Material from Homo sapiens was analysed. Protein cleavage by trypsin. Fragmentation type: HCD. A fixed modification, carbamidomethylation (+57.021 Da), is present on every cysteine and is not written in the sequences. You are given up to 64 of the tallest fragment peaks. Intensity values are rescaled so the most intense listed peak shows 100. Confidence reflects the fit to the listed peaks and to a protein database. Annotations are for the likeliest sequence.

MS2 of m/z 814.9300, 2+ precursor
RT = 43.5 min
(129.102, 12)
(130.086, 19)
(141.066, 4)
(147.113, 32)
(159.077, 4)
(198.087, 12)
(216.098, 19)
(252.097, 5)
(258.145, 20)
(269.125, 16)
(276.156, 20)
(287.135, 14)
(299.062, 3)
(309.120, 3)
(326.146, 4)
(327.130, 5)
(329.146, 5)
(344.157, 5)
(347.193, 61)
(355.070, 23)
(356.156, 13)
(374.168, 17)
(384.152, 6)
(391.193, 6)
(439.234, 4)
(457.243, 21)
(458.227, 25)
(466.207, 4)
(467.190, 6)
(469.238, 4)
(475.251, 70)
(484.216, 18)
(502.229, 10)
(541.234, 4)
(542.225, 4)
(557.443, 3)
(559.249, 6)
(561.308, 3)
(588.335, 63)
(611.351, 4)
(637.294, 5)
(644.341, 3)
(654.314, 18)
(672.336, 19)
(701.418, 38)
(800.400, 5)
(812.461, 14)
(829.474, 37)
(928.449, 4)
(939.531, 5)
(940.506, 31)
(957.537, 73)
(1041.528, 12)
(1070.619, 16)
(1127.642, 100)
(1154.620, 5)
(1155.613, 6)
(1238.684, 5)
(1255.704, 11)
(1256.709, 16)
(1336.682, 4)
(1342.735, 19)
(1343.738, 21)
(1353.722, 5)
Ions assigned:
147.113 y1+
276.156 y2+
347.193 y3+
475.251 y4+
588.335 y5+
701.418 y6+
829.474 y7+
957.537 y8+
1070.619 y9+
1127.642 y10+
1255.704 y11+
1342.735 y12+
159.077 b2+
287.135 b3+
374.168 b4+
502.229 b5+
559.249 b6+
672.336 b7+
800.400 b8+
928.449 b9+
1041.528 b10+
1154.620 b11+
1353.722 b13+
129.102 y1-H2O+
130.086 y1-NH3+
258.145 y2-H2O+
457.243 y4-H2O+
458.227 y4-NH3+
812.461 y7-NH3+
939.531 y8-H2O+
940.506 y8-NH3+
1238.684 y11-NH3+
141.066 b2-H2O+
269.125 b3-H2O+
356.156 b4-H2O+
484.216 b5-H2O+
541.234 b6-H2O+
542.225 b6-NH3+
654.314 b7-H2O+
1336.682 b13-NH3+
644.341 a7+
198.087 internal-SQ-H2O
216.098 internal-SQ
326.146 internal-QSQ-H2O
329.146 internal-QAE
344.157 internal-QSQ
1256.709 y11+ 13C
1343.738 y12+ 13C
Match: ASQSQGIQQLLQAEK - almost certain
Mods: none
Elemental formula: C68H117N21O25
Monoisotopic mass: 1627.8529 Da
Bonds covered: 13 of 14
Measured neutral mass: 1627.845 Da
Residues whose order the peaks leave open: A1-S2